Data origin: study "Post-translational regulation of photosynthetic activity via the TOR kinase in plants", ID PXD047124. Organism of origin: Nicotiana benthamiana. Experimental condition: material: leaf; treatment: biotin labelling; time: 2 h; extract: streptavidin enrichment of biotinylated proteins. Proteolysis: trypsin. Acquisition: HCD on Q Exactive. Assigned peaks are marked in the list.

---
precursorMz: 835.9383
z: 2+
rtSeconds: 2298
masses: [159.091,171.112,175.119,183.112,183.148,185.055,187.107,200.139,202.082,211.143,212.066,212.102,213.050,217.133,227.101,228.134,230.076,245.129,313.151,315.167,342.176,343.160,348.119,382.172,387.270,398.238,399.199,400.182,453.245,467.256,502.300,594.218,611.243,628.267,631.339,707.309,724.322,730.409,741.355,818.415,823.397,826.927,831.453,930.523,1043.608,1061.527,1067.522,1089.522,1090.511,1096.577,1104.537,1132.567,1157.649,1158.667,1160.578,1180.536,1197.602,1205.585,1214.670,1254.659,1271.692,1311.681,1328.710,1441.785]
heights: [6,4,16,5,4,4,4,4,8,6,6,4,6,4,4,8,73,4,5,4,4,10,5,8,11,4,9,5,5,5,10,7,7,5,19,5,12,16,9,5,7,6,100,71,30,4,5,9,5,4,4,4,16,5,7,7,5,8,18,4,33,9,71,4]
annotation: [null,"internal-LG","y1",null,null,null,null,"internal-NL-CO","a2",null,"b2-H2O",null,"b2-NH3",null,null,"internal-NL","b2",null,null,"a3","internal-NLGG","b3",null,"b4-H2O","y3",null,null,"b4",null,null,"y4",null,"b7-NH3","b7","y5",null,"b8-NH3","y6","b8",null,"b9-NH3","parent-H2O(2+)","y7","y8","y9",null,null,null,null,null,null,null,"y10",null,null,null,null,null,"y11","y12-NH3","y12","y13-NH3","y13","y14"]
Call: DNLGGGNLVTVEDIVR, 0.99
PTMs: none | Theoretical neutral mass: 1669.8635 Da | Mass error: -0.9 ppm | Explained intensity: 79% | Backbone bonds with an ion: 13 of 15 | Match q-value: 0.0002